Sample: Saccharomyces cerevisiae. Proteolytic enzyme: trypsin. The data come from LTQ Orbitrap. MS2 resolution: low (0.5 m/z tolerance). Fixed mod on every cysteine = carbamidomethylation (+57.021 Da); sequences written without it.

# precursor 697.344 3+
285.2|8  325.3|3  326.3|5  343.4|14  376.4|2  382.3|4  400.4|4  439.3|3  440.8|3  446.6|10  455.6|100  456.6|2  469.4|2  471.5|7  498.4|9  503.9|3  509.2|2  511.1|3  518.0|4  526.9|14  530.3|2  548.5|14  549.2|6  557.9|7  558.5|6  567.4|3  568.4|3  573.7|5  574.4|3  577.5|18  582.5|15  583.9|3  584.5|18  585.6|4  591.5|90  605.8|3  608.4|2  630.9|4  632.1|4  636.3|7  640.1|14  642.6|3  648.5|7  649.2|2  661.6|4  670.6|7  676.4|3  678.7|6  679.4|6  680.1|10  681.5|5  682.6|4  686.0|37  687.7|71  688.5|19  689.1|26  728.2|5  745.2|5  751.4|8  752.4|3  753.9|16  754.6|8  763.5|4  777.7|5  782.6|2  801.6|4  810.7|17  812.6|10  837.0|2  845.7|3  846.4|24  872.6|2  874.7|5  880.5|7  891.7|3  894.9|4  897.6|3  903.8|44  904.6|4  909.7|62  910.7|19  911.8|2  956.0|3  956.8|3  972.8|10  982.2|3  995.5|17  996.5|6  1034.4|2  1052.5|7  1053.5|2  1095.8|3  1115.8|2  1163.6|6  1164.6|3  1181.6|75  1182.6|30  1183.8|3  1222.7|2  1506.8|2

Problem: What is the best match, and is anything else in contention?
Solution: FHDHVDEDGEPIDIKPVK
Conf.: 99%

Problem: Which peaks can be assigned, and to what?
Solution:
  285.2 b2
  326.3 y3-NH3
  343.4 y3
  382.3 b3-H2O
  455.6 y8++
  471.5 y4
  498.4 b8++
  526.9 b9++
  548.5 y10++
  582.5 b10-H2O++
  584.5 y5
  585.6 y5 13C
  591.5 b10++
  636.3 b5
  640.1 b11++
  670.6 y12++
  687.7 b12-H2O++
  728.2 y13++
  751.4 b6
  752.4 b6 13C
  753.9 b13++
  777.7 y14++
  810.7 b14++
  812.6 y7
  846.4 y15++
  874.7 b15++
  880.5 b7
  891.7 y8-H2O
  903.8 y16++
  909.7 y8
  910.7 y8 13C
  972.8 b17++
  995.5 b8
  996.5 b8 13C
  1052.5 b9
  1053.5 b9 13C
  1095.8 y10
  1181.6 b10
  1182.6 b10 13C
  1506.8 b13

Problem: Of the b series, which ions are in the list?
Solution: b2, b5, b6, b7, b8, b9, b10, b11, b13, b14, b15 and b17.

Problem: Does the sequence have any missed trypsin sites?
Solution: It has none.